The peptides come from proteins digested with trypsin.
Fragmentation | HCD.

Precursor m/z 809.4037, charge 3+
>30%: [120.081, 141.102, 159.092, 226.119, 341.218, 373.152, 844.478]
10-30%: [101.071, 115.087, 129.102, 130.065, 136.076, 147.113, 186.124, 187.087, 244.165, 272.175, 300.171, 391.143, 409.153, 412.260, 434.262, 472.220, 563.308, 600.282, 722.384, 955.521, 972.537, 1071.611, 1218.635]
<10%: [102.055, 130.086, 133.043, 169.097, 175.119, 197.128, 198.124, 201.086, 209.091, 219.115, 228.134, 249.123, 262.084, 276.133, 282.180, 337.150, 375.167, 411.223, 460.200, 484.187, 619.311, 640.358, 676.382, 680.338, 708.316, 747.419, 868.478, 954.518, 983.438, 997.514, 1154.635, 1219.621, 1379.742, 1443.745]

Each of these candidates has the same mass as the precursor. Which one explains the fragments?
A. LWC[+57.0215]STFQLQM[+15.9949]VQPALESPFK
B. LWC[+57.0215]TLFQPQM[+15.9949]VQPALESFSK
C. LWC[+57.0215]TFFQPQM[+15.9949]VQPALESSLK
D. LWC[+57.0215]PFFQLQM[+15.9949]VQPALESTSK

C; LWC[+57.0215]TFFQPQM[+15.9949]VQPALESSLK. b and y ions matched: 3 for A, 3 for B, 15 for C and 4 for D.

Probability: 99%
Identified fragments:
ion	m/z
y8	844.478
immonium W	159.092
internal QP	226.119
immonium F	120.081
internal PQM[+15.9949]	373.152
internal PA-CO	141.102
y1-H2O	129.102
b2	300.171
y9-NH3	955.521
a2	272.175
internal PQM[+15.9949]VQ	600.282
y10	1071.611
y4	434.262
y13++	722.384
immonium Q	101.071
internal PQM[+15.9949]V	472.220
y9	972.537
internal C[+57.0215]TF	409.153
y5	563.308
y1	147.113
internal C[+57.0215]TF-H2O	391.143
y11	1218.635
b7	983.438
internal FQ	276.133
internal QM[+15.9949]V	375.167
b3	460.200
y6	676.382
y1-NH3	130.086
immonium E	102.055
y11-CH4SO	1154.635
y13	1443.745
internal PA	169.097
internal VQ	228.134
internal TF	249.123
internal QP-CO	198.124
internal PALE	411.223
b5	708.316
y7	747.419
y9-H2O	954.518
internal PAL	282.180
immonium C(cam)	133.043
internal C[+57.0215]T	262.084